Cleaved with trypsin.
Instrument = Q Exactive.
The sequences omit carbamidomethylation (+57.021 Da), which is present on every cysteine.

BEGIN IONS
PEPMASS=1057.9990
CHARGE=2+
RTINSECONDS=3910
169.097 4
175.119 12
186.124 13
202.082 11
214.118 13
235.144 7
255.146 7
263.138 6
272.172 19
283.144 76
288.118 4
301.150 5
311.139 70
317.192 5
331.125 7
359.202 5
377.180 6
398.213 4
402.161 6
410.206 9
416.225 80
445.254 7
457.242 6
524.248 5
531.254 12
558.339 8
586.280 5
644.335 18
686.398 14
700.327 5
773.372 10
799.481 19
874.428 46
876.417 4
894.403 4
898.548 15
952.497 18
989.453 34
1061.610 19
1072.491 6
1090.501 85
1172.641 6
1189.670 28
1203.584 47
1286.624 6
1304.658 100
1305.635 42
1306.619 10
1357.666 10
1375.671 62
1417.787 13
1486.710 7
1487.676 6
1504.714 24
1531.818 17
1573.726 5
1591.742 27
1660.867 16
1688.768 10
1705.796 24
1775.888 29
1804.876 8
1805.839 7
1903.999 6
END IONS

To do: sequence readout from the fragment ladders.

With a charge of 2+, the precursor at m/z 1057.9990 amounts to 2113.983 Da as a neutral molecule.

y series, C-terminal residue first, counted from water plus a proton (19.018):
y1 175.119: +156.101 = R
y2 272.172: +97.053 = P
y3 359.202: +87.030 = S
y4 416.225: +57.023 = G
y5 531.254: +115.029 = D
y6 644.335: +113.081 = L/I
y7 773.372: +129.037 = E
y8 874.428: +101.056 = T
y9 989.453: +115.025 = D
y10 1090.501: +101.048 = T
y11 1203.584: +113.083 = L/I
y13 1375.671: +172.087 = perhaps A + T (order unknown)
y14 1504.714: +129.043 = E
y15 1591.742: +87.028 = S
y16 1705.796: +114.054 = N
From the last y ion up to MH+: 409.19 = a gap (residues unknown)

b series, read from the N-terminus, beginning at a proton (1.007):
b2 311.139: +310.132 = perhaps F + Y (order unknown)
b3 410.206: +99.067 = V
b4 524.248: +114.042 = N

Sequence with mass gaps: (310.132 Da)VNSE(172.087 Da)LTDTELDGSPR. Read L as L or I.

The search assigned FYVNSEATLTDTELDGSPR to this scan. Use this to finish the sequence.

FY weighs 310.132, for the gap of 310.132.
AT weighs 172.085, for the gap of 172.087.
Whole peptide: calculated 2113.980 Da, measured 2113.983.

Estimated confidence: secure
Fragment matches:
y1 175.119
internal-VN-CO 186.124
internal-NS 202.082
internal-VN 214.118
internal-YV-CO 235.144
y2-NH3 255.146
internal-YV 263.138
y2 272.172
a2 283.144
internal-SEA 288.118
internal-VNS 301.150
b2 311.139
internal-NSE 331.125
y3 359.202
internal-YVN 377.180
y4-H2O 398.213
internal-NSEA 402.161
b3 410.206
y4 416.225
b4 524.248
y5 531.254
y6 644.335
y7 773.372
y8 874.428
b8-H2O 894.403
y9 989.453
y10-H2O 1072.491
y10 1090.501
y11 1203.584
y12-H2O 1286.624
y13-H2O 1357.666
y13 1375.671
y14-H2O 1486.710
y14-NH3 1487.676
y14 1504.714
y15-H2O 1573.726
y15 1591.742
y16-NH3 1688.768
y16 1705.796